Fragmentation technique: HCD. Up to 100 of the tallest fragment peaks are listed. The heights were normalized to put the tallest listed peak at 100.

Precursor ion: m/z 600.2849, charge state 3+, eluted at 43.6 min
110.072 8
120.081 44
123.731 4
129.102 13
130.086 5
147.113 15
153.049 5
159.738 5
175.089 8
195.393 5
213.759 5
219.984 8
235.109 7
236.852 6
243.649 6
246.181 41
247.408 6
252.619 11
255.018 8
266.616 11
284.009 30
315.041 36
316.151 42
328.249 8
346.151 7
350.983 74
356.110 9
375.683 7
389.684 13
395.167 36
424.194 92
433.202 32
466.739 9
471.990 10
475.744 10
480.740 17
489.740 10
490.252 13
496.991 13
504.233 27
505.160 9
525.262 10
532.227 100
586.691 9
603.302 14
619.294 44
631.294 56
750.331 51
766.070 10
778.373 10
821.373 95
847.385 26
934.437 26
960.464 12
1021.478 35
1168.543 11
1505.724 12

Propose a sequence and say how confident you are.
1. (+42.01)-SHQHVFSLAMEEDVK (confidence 99%)

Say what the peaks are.
ion	m/z
immonium H	110.07
immonium F	120.08
y1-H2O	129.10
y1-NH3	130.09
y1	147.11
int(FS)	235.11
y2	246.18
b4^2	266.62
b5^2	316.15
b6^2	389.68
b3	395.17
b7-H2O^2	424.19
b7^2	433.20
b8-H2O^2	480.74
b8^2	489.74
y4	490.25
a4	504.23
int(MEED)	505.16
b9^2	525.26
b4	532.23
a5	603.30
y5	619.29
b5	631.29
y6	750.33
y7	821.37
b7-H2O	847.39
b8-H2O	960.46
y9	1021.48
y10	1168.54

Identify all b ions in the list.
b3, b4, b5, b6, b7, b8 and b9.

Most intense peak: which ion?
You are looking at b4 at m/z 532.227, which corresponds to the first 4 residues (SHQH), charge 1+.

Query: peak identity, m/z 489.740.
It is b8^2 at m/z 489.740: the first 8 residues (SHQHVFSL), charge 2+.